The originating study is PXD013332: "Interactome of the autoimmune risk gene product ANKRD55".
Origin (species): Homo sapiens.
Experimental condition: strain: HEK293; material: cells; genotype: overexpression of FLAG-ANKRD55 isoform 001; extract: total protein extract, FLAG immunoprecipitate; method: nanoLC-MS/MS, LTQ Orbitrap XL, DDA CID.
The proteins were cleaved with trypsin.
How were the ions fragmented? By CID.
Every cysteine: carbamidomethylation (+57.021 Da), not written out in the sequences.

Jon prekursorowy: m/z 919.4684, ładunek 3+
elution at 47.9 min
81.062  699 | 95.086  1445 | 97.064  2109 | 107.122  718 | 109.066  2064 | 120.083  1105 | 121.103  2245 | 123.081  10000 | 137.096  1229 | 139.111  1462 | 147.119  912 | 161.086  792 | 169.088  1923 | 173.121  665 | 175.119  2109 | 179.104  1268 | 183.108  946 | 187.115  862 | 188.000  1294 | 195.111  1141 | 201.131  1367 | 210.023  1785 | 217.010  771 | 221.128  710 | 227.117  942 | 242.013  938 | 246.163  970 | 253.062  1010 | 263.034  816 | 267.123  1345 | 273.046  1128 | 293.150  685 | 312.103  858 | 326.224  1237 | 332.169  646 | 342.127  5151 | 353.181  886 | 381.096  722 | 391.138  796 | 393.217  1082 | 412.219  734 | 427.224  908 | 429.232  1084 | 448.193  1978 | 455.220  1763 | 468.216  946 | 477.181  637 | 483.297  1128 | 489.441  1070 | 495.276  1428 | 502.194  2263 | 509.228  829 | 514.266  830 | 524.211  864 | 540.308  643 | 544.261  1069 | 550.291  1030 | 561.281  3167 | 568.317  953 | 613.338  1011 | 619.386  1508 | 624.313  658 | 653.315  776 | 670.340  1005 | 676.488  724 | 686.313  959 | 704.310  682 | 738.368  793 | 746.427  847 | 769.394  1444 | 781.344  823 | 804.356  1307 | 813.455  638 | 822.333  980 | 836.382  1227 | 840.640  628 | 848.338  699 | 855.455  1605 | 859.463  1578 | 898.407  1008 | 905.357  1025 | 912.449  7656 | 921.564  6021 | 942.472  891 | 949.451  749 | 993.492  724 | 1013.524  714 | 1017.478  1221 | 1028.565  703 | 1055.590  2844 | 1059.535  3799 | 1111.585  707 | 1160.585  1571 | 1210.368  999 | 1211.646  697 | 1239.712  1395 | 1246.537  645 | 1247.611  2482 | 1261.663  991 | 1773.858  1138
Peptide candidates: {"YFHIPIGNLPEDISTFGSDLFFAR": "strong"}
Mass error: +6.8 ppm; Explained intensity: 25%
Assigned peaks: 120.083 = F immonium, 175.119 = y1, 342.127 = int. PED, 393.217 = y3, 448.193 = b3, 495.276 = int. FHIP, 561.281 = b4, 624.313 = y11++, 738.368 = y13++, 912.449 = y8, 942.472 = b8, 993.492 = y18++, 1059.535 = y9, 1160.585 = y10, 1247.611 = y11